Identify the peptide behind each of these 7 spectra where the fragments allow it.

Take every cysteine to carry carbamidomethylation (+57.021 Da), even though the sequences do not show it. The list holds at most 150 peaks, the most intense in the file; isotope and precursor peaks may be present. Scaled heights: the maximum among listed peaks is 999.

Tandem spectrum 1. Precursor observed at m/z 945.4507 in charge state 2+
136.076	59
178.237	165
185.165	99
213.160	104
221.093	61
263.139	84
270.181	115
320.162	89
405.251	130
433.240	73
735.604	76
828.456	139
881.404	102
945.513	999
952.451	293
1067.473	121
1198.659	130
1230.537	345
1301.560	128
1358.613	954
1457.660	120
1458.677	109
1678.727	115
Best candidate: VIGYVGAYDASSSFGGPSR, 99%
Elemental formula: C84H124N22O28
Explained intensity: 62%
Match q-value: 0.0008
Source protein: non-specific serine/threonine protein kinase (LOC113498229, A0A7E5W023)
Protein positions: 36-54
Residues the ladder does not order: V1-I2, S11-R19
Fragment annotation:
1358.613 → y14
1230.537 → y12
952.451 → y10
405.251 → a4
1301.560 → y13
1067.473 → y11
1457.660 → y15
270.181 → b3
213.160 → b2
881.404 → y9
185.165 → a2
320.162 → internal GYV
263.139 → internal YV
433.240 → b4
221.093 → internal GY
136.076 → immonium Y

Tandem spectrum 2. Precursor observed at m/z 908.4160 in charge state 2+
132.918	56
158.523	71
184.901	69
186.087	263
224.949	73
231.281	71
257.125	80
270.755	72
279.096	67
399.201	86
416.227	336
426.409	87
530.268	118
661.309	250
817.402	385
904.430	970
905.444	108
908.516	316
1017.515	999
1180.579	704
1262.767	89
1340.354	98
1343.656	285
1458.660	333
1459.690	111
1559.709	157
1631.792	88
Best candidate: GQATDYYLSGVMNPSGR, 99%
Elemental formula: C77H118N22O27S
Explained intensity: 75%
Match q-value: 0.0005
Source protein: Maternal protein tudor-like isoform X1 (LOC113498000, A0A7E5VZE7)
Protein positions: 126-142
Residues the ladder does not order: G1-Q2, D5-Y6, G10-V11, P14-R17
Fragment annotation:
1017.515 → y10
904.430 → y9
1180.579 → y11
817.402 → y8
416.227 → y4
1458.660 → y13
186.087 → b2
661.309 → y6
1559.709 → y14
530.268 → y5
399.201 → y4-NH3
257.125 → b3
279.096 → internal DY

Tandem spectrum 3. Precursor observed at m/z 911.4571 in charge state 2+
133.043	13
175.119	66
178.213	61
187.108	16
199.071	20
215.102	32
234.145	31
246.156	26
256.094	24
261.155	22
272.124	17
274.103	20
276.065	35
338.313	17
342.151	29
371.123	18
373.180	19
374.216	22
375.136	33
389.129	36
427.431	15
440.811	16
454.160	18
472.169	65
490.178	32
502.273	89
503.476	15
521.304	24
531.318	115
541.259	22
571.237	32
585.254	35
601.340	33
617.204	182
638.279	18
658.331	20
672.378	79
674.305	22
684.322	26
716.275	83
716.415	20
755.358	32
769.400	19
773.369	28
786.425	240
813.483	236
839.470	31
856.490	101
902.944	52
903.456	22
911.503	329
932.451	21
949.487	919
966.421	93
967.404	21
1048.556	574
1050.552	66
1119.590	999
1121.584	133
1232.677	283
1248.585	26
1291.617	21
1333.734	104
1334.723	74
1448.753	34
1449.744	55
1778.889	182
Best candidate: VDGTDTLAVYNAVQQAR with an M+1 precursor, 90%
Elemental formula: C77H125N23O28
Explained intensity: 62%
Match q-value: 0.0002
Source protein: 2-oxoisovalerate dehydrogenase subunit alpha (LOC113500278, A0A7E5W834)
Protein positions: 292-308
Residues the ladder does not order: V1-D2
Fragment annotation:
1119.590 → y10
949.487 → y8
1048.556 → y9
1232.677 → y11
786.425 → y7
1333.734 → y12
502.273 → y4
672.378 → y6
175.119 → y1
1449.744 → y13 iso1
389.129 → internal DGTD
1448.753 → y13
601.340 → y5
571.237 → b6-H2O
215.102 → b2
755.358 → b8-H2O
773.369 → b8
246.156 → y2
684.322 → b7-H2O
256.094 → internal DGT-H2O
374.216 → y3
932.451 → y8-NH3
274.103 → internal DGT
769.400 → y7-NH3
272.124 → b3
187.108 → a2

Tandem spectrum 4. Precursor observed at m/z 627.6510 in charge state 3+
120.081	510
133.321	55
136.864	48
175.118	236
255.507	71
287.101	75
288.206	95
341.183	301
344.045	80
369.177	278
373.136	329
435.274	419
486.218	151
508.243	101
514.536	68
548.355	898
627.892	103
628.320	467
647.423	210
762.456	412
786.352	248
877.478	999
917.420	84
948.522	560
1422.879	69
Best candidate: ETGVIN[Deamidated]GNFADDVLFLR, 75% or ETGVINGN[Deamidated]FADDVLFLR, 15%
Fragment annotation for the leading candidate:
877.478 → y7
548.355 → y4
948.522 → y8
120.081 → immonium F
435.274 → y3
762.456 → y6
369.177 → b4-H2O
786.352 → b8
175.118 → y1
647.423 → y5
288.206 → y2
287.101 → internal N[Deamidated]GN

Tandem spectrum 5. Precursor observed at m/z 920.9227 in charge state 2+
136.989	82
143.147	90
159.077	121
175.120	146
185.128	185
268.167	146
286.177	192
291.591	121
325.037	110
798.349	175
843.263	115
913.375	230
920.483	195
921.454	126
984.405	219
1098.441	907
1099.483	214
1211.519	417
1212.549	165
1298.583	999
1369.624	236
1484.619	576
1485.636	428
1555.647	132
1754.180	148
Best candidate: LATAN[Deamidated]ASINADFSMEER, 90%
Elemental formula: C76H121N21O30S
Explained intensity: 72%
Residues the ladder does not order: L1-A2, F12-E16
Fragment annotation:
1298.583 → y11
1098.441 → y9
1484.619 → y13
1211.519 → y10
1369.624 → y12
913.375 → y7
984.405 → y8
286.177 → b3
185.128 → b2
798.349 → y6
175.120 → y1
268.167 → b3-H2O
1555.647 → y14
159.077 → internal AS

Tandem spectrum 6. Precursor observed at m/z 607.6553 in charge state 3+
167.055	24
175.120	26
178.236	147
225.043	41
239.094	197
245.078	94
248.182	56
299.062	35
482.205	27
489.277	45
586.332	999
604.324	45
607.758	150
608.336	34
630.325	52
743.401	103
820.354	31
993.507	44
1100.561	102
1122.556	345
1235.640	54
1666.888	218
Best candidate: GPSFIQLIDELPSLNR + a sodium ion in place of a proton (+21.982 Da) (site open), 90%
Fragment annotation:
586.332 → y5
1122.556 → b10
1666.888 → y14
743.401 → b7
1235.640 → b11
630.325 → b6
489.277 → y4
993.507 → b9
175.120 → y1

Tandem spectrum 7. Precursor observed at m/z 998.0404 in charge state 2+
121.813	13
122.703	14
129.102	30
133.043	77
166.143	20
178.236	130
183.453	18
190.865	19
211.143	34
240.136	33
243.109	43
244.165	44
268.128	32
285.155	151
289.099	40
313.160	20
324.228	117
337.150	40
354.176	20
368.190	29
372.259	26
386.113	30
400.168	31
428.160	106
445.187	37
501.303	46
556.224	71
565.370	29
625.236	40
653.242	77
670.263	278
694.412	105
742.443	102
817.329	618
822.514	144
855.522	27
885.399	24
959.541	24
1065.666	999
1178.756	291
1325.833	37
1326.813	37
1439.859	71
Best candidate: LNGCQ[Ammonia-loss]NFLPIILQEKPK, 45% or LN[Ammonia-loss]GCQNFLPIILQEKPK, 25%
The fragments leave the site open.
Fragment annotation for the leading candidate:
1065.666 → y9
817.329 → b7
1178.756 → y10
670.263 → b6
285.155 → b3
324.228 → internal LPI
428.160 → b4-NH3
694.412 → internal PIILQE
742.443 → y6
133.043 → immonium C(cam)
653.242 → b6-NH3
1439.859 → y12
556.224 → b5
501.303 → y4
244.165 → y2
1325.833 → y11
445.187 → b4
211.143 → internal LP
268.128 → b3-NH3
129.102 → y1-H2O
386.113 → internal CQ[Ammonia-loss]N
565.370 → internal PIILQ
855.522 → y7
372.259 → y3

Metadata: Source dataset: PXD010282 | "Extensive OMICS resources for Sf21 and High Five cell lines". The study's record names Spodoptera frugiperda and Trichoplusia ni. Proteins were subjected to digestion with trypsin. The peak lists were processed by MaxQuant, which moves fragments of known charge to their 1+ m/z.